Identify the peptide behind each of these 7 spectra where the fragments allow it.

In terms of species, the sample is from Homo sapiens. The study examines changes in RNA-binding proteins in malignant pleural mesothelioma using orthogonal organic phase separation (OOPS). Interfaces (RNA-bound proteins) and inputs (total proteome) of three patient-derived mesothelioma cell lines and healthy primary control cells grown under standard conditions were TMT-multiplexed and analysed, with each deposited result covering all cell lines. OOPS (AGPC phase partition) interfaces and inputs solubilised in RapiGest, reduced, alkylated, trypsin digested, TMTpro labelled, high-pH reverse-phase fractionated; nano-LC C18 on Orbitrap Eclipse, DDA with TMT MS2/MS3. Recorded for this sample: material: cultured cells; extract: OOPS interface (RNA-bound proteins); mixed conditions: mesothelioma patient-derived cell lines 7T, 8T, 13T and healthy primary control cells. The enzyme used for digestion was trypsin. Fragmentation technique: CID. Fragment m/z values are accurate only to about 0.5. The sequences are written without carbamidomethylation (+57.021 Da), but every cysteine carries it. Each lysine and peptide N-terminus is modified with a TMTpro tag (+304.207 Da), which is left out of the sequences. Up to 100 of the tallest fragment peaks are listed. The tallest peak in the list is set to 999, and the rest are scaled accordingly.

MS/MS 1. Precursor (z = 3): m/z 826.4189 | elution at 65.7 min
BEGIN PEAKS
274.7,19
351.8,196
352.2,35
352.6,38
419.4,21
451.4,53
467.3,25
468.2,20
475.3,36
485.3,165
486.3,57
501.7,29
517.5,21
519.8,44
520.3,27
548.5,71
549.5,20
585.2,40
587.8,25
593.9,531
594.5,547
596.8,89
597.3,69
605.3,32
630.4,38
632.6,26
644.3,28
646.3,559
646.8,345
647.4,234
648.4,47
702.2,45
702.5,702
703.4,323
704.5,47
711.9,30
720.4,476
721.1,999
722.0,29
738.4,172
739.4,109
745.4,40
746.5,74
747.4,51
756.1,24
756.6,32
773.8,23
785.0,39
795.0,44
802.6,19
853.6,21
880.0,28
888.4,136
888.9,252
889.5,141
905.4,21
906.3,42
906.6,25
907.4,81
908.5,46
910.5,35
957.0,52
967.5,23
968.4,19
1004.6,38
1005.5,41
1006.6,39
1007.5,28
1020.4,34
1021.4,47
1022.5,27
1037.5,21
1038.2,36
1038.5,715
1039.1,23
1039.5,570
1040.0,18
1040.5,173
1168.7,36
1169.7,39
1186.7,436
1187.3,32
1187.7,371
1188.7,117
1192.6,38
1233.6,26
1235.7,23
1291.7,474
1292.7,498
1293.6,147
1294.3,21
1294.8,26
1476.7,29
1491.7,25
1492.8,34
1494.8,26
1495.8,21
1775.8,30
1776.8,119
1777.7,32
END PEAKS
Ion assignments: 451.4 [y(1)], 548.5 [y(2)], 605.3 [y(3)], 702.5 [y(4)], 351.8 [y(4)²⁺], 1186.7 [y(10)], 593.9 [y(10)²⁺], 720.4 [y(13)²⁺], 756.1 [y(14)²⁺], 910.5 [b(5)], 967.5 [b(6)], 1038.5 [b(7)], 1192.6 [b(9)], 596.8 [b(9)²⁺], 1291.7 [b(10)], 646.3 [b(10)²⁺], 738.4 [b(12)²⁺], 1775.8 [b(16)], 888.4 [b(16)²⁺], 1020.4 [b(7)-H2O], 549.5 [y(2) 13C], 703.4 [y(4) 13C]
Putative peptide: MEEESGAPGVPSGN(deam)GAPGPK - fairly confident

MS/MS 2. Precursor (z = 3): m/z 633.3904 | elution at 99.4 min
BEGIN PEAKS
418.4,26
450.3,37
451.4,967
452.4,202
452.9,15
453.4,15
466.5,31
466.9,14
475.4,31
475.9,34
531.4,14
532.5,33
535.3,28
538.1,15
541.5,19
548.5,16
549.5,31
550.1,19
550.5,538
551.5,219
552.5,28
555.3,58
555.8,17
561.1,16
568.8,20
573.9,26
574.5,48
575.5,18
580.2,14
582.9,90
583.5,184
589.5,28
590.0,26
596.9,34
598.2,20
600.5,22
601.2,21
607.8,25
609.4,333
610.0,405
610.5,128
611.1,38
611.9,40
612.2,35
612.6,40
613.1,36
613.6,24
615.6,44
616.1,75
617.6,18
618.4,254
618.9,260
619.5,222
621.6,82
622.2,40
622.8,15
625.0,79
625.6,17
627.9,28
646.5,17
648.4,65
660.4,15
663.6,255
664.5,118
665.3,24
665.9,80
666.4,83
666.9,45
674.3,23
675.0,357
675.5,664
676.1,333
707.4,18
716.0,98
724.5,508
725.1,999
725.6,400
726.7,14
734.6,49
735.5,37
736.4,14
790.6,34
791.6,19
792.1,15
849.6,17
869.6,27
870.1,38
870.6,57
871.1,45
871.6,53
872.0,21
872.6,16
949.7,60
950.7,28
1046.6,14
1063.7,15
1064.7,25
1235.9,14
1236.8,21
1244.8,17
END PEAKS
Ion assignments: 451.4 [y(1)], 550.5 [y(2)], 663.6 [y(3)], 734.6 [y(4)], 589.5 [y(8)²⁺], 582.9 [b(8)²⁺], 724.5 [b(11)²⁺], 618.4 [b(9)²⁺ or y(9)²⁺], 452.4 [y(1) 13C]
Putative peptide: VFIGN(deam)LNTALVK - confident

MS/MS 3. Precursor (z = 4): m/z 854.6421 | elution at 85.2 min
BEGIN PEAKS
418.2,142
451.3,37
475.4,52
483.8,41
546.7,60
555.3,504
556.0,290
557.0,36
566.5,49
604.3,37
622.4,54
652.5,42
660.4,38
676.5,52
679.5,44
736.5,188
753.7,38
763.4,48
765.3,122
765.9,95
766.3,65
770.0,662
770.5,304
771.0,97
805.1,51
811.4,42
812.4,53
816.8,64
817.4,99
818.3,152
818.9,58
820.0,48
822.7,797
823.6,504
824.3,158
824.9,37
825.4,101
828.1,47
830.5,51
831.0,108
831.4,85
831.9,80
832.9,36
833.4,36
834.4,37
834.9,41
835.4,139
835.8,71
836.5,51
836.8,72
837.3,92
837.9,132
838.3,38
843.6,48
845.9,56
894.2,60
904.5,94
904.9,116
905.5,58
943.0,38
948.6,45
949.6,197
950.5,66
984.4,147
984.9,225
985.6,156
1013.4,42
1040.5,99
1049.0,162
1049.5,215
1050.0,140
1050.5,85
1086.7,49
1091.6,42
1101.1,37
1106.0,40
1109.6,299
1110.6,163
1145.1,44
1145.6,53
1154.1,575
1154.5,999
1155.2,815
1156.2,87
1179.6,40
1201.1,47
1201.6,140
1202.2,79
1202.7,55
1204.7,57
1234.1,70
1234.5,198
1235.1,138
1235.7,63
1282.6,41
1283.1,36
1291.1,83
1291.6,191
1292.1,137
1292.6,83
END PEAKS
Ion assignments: 1204.7 [y(10)], 765.3 [y(13)²⁺], 831.0 [y(14)²⁺], 904.5 [y(15)²⁺], 984.4 [y(16)²⁺], 1154.1 [y(19)²⁺], 770.0 [y(19)³⁺], 1234.5 [y(20)²⁺], 1291.1 [y(21)²⁺], 622.4 [b(3)], 736.5 [b(4)], 835.4 [b(5)], 949.6 [b(6)], 1109.6 [b(7)], 1049.0 [y(17)²⁺ or b(15)²⁺], 950.5 [b(6) 13C], 1110.6 [b(7) 13C]
Putative peptide: TN(deam)TNVNCPIECFMPLDVQADREDSRE - leaning; else TNTN(deam)VNCPIECFMPLDVQADREDSRE - doubtful
The fragments leave the site open.

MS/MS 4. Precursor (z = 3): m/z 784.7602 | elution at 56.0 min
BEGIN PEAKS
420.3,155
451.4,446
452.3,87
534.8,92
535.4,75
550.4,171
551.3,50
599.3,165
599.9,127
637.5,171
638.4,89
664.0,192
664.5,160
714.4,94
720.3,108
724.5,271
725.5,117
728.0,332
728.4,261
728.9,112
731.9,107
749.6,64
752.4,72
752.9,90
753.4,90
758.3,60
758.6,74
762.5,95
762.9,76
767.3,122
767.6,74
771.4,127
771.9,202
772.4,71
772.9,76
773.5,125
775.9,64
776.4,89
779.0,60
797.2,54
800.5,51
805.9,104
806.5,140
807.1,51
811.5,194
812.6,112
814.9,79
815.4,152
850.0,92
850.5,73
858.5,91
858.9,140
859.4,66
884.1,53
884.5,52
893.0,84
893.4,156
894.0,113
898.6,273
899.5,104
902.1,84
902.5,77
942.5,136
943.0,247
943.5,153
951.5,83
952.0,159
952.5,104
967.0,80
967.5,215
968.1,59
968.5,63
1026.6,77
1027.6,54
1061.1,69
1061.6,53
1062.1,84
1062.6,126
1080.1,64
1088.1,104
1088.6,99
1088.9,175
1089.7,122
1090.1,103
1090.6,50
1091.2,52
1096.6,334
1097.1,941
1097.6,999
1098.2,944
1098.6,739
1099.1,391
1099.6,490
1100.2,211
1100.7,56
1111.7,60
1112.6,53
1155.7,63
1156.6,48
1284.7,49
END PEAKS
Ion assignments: 451.4 [y(1)], 550.4 [y(2)], 637.5 [y(3)], 724.5 [y(4)], 811.5 [y(5)], 898.6 [y(6)], 1026.6 [y(7)], 1155.7 [y(8)], 1284.7 [y(9)], 967.0 [y(12)²⁺], 420.3 [b(1)], 534.8 [b(4)²⁺], 664.0 [b(6)²⁺], 728.0 [b(7)²⁺], 771.4 [b(8)²⁺], 858.5 [b(10)²⁺], 902.1 [b(11)²⁺], 951.5 [b(12)²⁺], 762.5 [b(8)-H2O²⁺], 452.3 [y(1) 13C], 551.3 [y(2) 13C], 638.4 [y(3) 13C], 725.5 [y(4) 13C], 812.6 [y(5) 13C], 899.5 [y(6) 13C], 1027.6 [y(7) 13C], 1156.6 [y(8) 13C]
Putative peptide: DKSEEEQSSSSVK - confident

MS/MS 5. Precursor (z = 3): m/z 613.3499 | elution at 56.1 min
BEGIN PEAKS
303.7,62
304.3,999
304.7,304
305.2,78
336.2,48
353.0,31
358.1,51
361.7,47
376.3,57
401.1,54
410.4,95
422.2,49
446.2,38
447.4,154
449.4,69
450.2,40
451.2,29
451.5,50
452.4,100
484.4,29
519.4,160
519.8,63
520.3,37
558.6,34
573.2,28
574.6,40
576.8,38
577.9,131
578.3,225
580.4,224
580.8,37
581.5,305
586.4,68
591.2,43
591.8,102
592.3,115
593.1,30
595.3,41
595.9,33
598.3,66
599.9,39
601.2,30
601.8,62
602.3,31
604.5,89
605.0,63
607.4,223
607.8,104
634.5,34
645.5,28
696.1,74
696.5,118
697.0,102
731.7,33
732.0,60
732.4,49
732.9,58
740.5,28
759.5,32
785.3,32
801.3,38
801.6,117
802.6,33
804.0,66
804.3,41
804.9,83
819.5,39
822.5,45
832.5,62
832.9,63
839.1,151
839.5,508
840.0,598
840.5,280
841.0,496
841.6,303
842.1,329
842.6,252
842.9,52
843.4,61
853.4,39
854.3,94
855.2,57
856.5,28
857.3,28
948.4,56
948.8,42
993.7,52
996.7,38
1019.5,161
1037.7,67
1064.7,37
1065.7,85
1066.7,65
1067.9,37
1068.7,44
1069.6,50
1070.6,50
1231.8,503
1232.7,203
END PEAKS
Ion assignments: 607.4 [y(2)], 304.3 [y(2)²⁺], 819.5 [y(4)], 410.4 [y(4)²⁺], 1037.7 [y(6)], 519.4 [y(6)²⁺], 696.5 [y(10)²⁺], 732.0 [y(11)²⁺], 376.3 [b(1)], 447.4 [b(2)], 801.6 [b(6)], 1019.5 [b(8)], 1231.8 [b(10)], 1232.7 [b(10) 13C]
Putative peptide: AAPGAEFAPN(deam)KR - confident

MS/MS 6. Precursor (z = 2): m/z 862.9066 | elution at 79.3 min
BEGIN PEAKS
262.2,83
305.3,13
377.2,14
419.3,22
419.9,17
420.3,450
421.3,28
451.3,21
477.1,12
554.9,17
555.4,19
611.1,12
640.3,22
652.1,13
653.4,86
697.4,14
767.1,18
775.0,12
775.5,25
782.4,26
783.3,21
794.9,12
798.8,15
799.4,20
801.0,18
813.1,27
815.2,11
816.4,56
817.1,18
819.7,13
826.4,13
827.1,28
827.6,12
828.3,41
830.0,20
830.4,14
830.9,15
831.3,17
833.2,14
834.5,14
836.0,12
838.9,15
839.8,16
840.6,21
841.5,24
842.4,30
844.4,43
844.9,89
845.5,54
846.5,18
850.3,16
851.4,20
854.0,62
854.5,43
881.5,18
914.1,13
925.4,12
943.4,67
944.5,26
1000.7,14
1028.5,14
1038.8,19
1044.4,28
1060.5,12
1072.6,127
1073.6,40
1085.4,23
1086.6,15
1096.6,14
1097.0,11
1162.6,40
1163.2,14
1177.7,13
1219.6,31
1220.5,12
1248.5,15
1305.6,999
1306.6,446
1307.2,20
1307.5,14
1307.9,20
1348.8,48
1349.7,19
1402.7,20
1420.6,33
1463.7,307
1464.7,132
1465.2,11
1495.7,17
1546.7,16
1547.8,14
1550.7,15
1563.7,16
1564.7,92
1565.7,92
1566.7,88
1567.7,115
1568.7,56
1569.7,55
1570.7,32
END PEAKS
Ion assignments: 262.2 [y(2)], 653.4 [y(5)], 782.4 [y(6)], 1085.4 [y(9)], 1305.6 [y(11)], 420.3 [b(1)], 640.3 [b(3)], 844.4 [b(5)], 943.4 [b(6)], 1072.6 [b(7)], 1219.6 [b(8)], 1348.8 [b(9)], 1463.7 [b(10)], 816.4 [a(5)], 854.0 [parent-H2O²⁺], 421.3 [b(1) 13C], 944.5 [b(6) 13C], 1073.6 [b(7) 13C], 1086.6 [y(9) 13C], 1220.5 [b(8) 13C], 1306.6 [y(11) 13C], 1349.7 [b(9) 13C], 1464.7 [b(10) 13C]
Putative peptide: N(deam)GYGFVEFEDSR - confident

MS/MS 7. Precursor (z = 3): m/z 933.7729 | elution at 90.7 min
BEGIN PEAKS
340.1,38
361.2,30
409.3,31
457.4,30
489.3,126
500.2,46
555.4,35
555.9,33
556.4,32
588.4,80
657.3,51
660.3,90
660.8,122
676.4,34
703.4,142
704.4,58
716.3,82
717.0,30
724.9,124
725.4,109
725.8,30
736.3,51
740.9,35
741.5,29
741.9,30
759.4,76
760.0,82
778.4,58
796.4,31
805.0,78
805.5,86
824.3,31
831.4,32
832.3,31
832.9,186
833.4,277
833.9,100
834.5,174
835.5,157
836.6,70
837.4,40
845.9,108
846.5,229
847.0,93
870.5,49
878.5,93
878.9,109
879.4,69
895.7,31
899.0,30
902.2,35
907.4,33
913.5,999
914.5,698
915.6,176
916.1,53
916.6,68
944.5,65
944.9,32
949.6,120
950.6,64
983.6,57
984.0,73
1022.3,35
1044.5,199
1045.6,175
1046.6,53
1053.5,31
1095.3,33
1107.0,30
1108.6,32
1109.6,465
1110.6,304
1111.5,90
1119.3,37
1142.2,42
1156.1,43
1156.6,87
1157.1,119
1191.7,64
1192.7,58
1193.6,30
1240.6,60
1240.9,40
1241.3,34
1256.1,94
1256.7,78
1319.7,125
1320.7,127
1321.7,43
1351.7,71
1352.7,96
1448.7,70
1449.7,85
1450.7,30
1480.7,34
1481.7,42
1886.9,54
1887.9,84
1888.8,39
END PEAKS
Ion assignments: 361.2 [y(3)], 489.3 [y(4)], 588.4 [y(5)], 703.4 [y(6)], 913.5 [y(8)], 457.4 [y(8)²⁺], 1044.5 [y(9)], 1191.7 [y(10)], 1351.7 [y(11)], 676.4 [y(11)²⁺], 1480.7 [y(12)], 740.9 [y(12)²⁺], 845.9 [y(14)²⁺], 736.3 [b(4)], 949.6 [b(6)], 1109.6 [b(7)], 1319.7 [b(9)], 1448.7 [b(10)], 724.9 [b(10)²⁺], 805.0 [b(11)²⁺], 878.5 [b(12)²⁺], 1886.9 [b(13)], 1156.1 [b(17)²⁺], 704.4 [y(6) 13C], 914.5 [y(8) 13C], 950.6 [b(6) 13C], 1110.6 [b(7) 13C], 1192.7 [y(10) 13C], 1320.7 [b(9) 13C]
Putative peptide: TNTN(deam)VNCPIECFMPLDVQADR - tentative; else TN(deam)TNVNCPIECFMPLDVQADR - doubtful; else TNTNVN(deam)CPIECFMPLDVQADR - doubtful
The fragments leave the site open.